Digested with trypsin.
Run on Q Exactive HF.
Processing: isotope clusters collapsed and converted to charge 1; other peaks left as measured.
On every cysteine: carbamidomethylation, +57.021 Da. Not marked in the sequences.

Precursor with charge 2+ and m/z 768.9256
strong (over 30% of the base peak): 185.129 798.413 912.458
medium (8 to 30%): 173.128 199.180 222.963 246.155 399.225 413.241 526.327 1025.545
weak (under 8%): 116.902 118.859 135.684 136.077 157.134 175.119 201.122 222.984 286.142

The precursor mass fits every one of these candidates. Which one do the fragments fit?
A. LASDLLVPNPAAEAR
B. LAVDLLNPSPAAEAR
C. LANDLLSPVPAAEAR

B, namely LAVDLLNPSPAAEAR. How many b and y ions does each candidate match? 3 for A, 7 for B and 3 for C.

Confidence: very strong
Assigned peaks:
175.119 y(1)
246.155 y(2)
798.413 y(8)
912.458 y(9)
1025.545 y(10)
185.129 b(2)
399.225 b(4)
157.134 a(2)
286.142 int(AVD)